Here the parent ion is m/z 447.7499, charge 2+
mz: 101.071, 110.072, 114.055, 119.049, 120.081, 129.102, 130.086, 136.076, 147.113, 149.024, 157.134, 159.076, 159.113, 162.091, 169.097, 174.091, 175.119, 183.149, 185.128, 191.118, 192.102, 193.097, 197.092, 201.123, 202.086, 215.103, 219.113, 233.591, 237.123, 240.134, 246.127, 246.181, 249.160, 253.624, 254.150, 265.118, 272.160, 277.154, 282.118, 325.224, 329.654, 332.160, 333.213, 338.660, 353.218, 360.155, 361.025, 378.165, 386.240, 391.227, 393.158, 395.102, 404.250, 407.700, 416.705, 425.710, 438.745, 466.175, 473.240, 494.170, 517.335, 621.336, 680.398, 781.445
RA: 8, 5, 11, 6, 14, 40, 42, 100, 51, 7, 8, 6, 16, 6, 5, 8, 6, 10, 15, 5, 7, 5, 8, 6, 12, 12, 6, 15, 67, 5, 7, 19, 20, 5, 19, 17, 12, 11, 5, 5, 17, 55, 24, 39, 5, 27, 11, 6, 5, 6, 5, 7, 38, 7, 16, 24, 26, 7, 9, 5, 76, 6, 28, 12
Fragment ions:
147.113  y1 +K
246.181  y2 +V
333.213  y3 +S
404.250  y4 +A
517.335  y5 +L
680.398  y6 +Y
781.445  y7 +T
391.227  y7^2
114.055  b1 +[Acetyl]-A
215.103  b2 +T
378.165  b3 +Y
129.102  y1-H2O
130.086  y1-NH3
386.240  y4-H2O
197.092  b2-H2O
360.155  b3-H2O
473.240  b4-H2O
438.745  precursor-H2O^2
157.134  int(LA-CO)
159.076  int(AS)
185.128  int(LA)
237.123  int(TY-CO)
249.160  int(YL-CO)
254.150  int(LAS-H2O)
265.118  int(TY)
272.160  int(LAS)
277.154  int(YL)
136.076  imm(Y)
Best match: [Acetyl]-ATYLASVK
Confidence: almost certain, 99%
Modified residues: acetylation on the N-terminus
Elemental formula: C41H67N9O13
Monoisotopic mass: 893.4858 Da
Precursor error: -0.7 ppm
Taxon: Brugia malayi
Measured neutral mass: 893.485 Da
Order not fixed by the main ion series: none

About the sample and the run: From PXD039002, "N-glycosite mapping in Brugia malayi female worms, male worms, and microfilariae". Sample origin: Brugia malayi. Experimental condition: material: microfilariae; time: microfilariae; treatment: PNGase F deglycosylation in 18O water; extract: total tryptic peptides (no enrichment). The protease used was trypsin. Instrument: Q Exactive; fragmentation: HCD.